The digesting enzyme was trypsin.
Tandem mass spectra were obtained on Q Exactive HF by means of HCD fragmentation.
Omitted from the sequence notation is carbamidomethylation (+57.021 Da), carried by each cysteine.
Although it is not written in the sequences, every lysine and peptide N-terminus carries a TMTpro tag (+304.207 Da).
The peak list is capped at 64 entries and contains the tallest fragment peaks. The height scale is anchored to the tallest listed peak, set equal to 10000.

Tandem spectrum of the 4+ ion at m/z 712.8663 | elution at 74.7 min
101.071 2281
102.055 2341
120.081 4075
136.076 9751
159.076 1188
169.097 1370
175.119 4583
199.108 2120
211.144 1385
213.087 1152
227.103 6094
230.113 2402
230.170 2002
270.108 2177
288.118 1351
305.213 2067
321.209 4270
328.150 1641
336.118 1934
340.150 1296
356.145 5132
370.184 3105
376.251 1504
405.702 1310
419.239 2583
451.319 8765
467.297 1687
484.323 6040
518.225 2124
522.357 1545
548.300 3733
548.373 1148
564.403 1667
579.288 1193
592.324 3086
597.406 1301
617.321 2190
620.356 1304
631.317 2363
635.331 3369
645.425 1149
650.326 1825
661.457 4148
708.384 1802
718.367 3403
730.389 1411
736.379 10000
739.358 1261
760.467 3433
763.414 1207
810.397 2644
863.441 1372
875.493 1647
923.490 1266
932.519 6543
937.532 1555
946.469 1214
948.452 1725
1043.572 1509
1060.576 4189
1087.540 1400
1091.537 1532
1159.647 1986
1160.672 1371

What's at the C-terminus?
Arginine, i.e. R.

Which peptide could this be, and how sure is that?
AGDSTPEELANATQVQGDYLPIVR, probable

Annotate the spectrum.
b5 = 736.379, Y immonium = 136.076, y8 = 932.519, internal-PE = 227.103, y4 = 484.323, internal-PEE = 356.145, y1 = 175.119, y9 = 1060.576, b3 = 548.300, y6 = 760.467, b5-18 = 718.367, b4 = 635.331, internal-TQ = 230.113, E immonium = 102.055, Q immonium = 101.071, b4-18 = 617.321, internal-TP = 199.108, whole tag = 305.213, y10 = 1159.647, internal-GDY = 336.118, a5 = 708.384, y4-17 = 467.297, y7 = 875.493, internal-TPE = 328.150, b1 = 376.251, internal-LP = 211.144, y5 = 597.406
Another precursor seems to contribute: SIDAGDYDYAIAFQER, charge 3, m/z 713.35; its peaks: y4 = 579.288, b3 = 620.356, y5 = 650.326, b6 = 863.441